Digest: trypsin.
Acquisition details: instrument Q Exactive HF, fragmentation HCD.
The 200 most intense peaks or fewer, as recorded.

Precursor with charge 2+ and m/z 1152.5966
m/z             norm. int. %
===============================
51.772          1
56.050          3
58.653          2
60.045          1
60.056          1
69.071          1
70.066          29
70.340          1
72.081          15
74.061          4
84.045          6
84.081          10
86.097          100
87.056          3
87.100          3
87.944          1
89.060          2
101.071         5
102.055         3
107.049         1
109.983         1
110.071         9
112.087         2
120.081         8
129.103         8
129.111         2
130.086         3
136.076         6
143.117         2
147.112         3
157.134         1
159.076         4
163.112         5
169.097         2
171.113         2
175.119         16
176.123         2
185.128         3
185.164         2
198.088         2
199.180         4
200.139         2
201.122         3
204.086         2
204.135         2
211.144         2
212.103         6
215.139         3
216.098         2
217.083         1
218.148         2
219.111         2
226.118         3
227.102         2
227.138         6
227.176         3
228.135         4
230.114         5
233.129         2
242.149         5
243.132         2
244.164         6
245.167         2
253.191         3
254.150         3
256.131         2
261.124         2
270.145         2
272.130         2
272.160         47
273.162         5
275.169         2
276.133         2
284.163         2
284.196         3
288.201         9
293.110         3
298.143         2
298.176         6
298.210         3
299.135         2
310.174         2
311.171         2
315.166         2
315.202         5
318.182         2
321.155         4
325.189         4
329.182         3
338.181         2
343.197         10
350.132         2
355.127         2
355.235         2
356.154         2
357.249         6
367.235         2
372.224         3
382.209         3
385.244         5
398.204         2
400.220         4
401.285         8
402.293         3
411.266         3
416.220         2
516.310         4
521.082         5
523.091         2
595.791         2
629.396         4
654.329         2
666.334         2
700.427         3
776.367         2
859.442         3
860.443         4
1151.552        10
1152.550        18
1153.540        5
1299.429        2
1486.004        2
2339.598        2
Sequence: TGLIAGSGGASTLNQM[Oxidation]EALDILR 90%
Mods: oxidation on M16
Chemical formula: C96H166N28O35S
Precursor mass error: -0.2 ppm
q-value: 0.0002
Observed mass: 2303.179 Da
Stretches of unproven order: T1-G2, A5-E17
Peak identities:
86.097: Imm-L/I
272.160: b3
175.119: y1
288.201: y2
401.285: y3
84.045: Imm-E-H2O
244.164: a3
357.249: a4
273.162: b3 iso1
101.071: Imm-Q
242.149: int IAG
385.244: b4
228.135: int LN
74.061: a1
199.180: int LI-CO
516.310: y4
629.396: y5
159.076: b2
254.150: b3-H2O
87.100: Imm-L/I iso1
215.139: int TL
102.055: Imm-E
185.128: int IA
402.293: y3 iso1
700.427: y6
284.196: int GLI
87.056: Imm-N
329.182: int TLN
227.176: int LI
298.210: int LIA
216.098: int AGS
171.113: int GL
355.235: int GLIA
311.171: int TLN-H2O
245.167: a3 iso1
367.235: b4-H2O
143.117: int GL-CO
198.088: int AGS-H2O
200.139: int LN-CO
176.123: y1 iso1
112.087: Imm-R-NH3
60.045: Imm-S
157.134: int IA-CO